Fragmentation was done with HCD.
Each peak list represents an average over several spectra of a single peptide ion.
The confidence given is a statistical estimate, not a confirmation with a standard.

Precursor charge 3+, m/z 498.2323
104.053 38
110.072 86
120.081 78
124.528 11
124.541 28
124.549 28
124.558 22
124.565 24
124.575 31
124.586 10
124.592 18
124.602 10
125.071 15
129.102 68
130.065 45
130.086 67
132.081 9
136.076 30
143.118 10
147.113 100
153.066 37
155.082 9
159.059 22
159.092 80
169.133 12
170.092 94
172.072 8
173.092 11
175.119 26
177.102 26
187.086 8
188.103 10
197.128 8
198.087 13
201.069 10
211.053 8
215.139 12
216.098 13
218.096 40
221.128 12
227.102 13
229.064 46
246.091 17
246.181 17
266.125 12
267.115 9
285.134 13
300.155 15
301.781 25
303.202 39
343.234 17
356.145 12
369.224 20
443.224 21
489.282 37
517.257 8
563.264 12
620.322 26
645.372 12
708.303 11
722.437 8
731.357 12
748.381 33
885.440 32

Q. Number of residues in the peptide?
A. Its length is 12 residues.

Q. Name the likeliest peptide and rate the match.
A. NMNTFHQMWGVK
How sure: 99%

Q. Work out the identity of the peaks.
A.
147.113: y1
110.072: H immonium
159.092: W immonium
120.081: F immonium
129.102: y1-H2O
130.086: y1-NH3
229.064: b2-NH3
218.096: a2
303.202: y3
104.053: M immonium
489.282: y4
748.381: y6
885.440: y7
620.322: y5
443.224: y7²⁺
246.181: y2
246.091: b2
198.087: internal NT-H2O
216.098: internal NT
285.134: internal FH
731.357: y6-NH3
266.125: internal HQ
188.103: internal NT-CO

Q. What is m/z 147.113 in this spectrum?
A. m/z: 147.113 | Ion: y1 | Description: the last residue (K), charge 1+

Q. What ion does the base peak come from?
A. m/z 147.113 is due to y1, that is, the last residue (K), charge 1+.